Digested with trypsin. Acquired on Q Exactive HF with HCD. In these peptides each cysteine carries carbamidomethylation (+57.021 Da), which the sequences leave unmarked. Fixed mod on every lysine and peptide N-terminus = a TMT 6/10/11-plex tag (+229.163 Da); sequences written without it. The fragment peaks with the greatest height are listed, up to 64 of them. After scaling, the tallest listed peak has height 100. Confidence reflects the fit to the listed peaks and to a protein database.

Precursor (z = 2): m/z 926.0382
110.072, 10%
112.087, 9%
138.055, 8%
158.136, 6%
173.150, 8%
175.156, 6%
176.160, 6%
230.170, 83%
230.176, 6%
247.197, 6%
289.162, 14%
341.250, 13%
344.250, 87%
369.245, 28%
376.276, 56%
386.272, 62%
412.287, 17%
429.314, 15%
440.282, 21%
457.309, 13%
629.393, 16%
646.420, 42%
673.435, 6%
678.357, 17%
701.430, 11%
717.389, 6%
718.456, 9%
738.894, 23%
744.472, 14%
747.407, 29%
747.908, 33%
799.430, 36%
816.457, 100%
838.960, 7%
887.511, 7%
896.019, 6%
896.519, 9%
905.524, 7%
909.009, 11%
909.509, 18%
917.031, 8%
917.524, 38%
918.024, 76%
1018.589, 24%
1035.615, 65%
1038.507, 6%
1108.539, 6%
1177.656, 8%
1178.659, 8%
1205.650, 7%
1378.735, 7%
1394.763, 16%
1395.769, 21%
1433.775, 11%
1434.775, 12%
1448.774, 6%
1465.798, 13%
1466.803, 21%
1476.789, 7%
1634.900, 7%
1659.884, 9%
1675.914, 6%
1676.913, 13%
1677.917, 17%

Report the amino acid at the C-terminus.
K (lysine).

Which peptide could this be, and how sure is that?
{"RAPFDLFENRK": 0.99}

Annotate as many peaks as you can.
[(376.28, "y1"), (646.42, "y3"), (1035.62, "y6"), (1394.76, "y9"), (1465.80, "y10"), (386.27, "b1"), (457.31, "b2"), (701.43, "b4"), (816.46, "b5"), (1205.65, "b8"), (629.39, "y3-NH3"), (1018.59, "y6-NH3"), (1448.77, "y10-NH3"), (440.28, "b2-NH3"), (799.43, "b5-NH3"), (429.31, "a2"), (673.44, "a4"), (1177.66, "a8"), (917.03, "parent-H2O 2+"), (917.52, "parent-NH3 2+"), (112.09, "Imm-R-NH3"), (230.17, "whole tag"), (918.02, "parent-NH3 2+ isotope"), (1178.66, "a8 isotope"), (1395.77, "y9 isotope"), (1466.80, "y10 isotope")]

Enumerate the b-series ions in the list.
b1, b2, b4, b5 and b8.

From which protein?
Heat shock protein HSP 90-alpha (HSP90AA1, P07900), residues 346 to 356.